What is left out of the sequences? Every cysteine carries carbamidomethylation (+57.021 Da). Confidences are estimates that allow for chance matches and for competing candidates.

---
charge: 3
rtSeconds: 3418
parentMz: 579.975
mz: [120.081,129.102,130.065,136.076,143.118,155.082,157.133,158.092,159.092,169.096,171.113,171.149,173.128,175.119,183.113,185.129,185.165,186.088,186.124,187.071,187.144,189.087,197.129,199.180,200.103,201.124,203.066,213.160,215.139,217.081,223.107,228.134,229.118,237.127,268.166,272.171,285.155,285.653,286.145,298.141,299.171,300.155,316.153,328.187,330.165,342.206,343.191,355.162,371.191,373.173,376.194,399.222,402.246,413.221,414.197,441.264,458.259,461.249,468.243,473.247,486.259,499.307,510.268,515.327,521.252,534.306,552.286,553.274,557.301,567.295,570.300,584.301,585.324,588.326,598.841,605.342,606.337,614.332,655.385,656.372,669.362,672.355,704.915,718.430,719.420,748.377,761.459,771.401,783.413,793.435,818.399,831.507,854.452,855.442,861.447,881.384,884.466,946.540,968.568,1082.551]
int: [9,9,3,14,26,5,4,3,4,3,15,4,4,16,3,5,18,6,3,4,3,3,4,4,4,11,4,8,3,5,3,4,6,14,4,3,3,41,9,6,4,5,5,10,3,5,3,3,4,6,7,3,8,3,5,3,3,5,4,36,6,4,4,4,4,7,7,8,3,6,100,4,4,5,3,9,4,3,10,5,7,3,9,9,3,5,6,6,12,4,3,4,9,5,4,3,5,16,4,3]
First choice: GLDSLVADIANVPPGGSR (very high)
Mods: none
Formula: C74H124N22O26
Calculated mass: 1736.9057 Da
Bond coverage: 12 of 17
Protein: Probable cytosol aminopeptidase (pepA, Q0RFF5)
Species: Frankia alni
Neutral mass: 1736.903 Da
Stretches of unproven order: G1-L2, D3-S4, D8-I9, G15-S17
Peak labels: a2+ at 143.118 | int(PG) at 155.082 | int(IA-CO) at 157.133 | y1-NH3+ at 158.092 | b2+ at 171.113 | int(SL-CO) at 173.128 | y1+ at 175.119 | int(SL-H2O) at 183.113 | int(IA) at 185.129 | int(LV-CO) at 185.165 | int(AN) at 186.088 | int(AD) at 187.071 | int(VP) at 197.129 | int(SL) at 201.124 | int(DS) at 203.066 | int(LV) at 213.160 | int(LD) at 229.118 | y5++ at 237.127 | int(ANV) at 285.155 | y6++ at 285.653 | int(LDS-H2O) at 298.141 | int(IAN) at 299.171 | int(ADI) at 300.155 | int(LDS) at 316.153 | b4-H2O+ at 355.162 | int(ADIA) at 371.191 | b4+ at 373.173 | y4+ at 376.194 | int(LVAD) at 399.222 | int(DIAN) at 414.197 | a5+ at 458.259 | b5-H2O+ at 468.243 | y5+ at 473.247 | b5+ at 486.259 | y6-H2O+ at 552.286 | y6-NH3+ at 553.274 | y6+ at 570.300 | b6+ at 585.324 | y7+ at 669.362 | y8+ at 783.413 | y9+ at 854.452 | b9+ at 884.466 | y11+ at 1082.551

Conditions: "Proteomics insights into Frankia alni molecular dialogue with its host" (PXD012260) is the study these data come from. The sample under study is from Frankia alni ACN14a. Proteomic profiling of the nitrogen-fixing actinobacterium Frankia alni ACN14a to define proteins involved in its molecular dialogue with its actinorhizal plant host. The sample: strain: ACN14a. Proteolysis was carried out with trypsin. The instrument used was Q Exactive.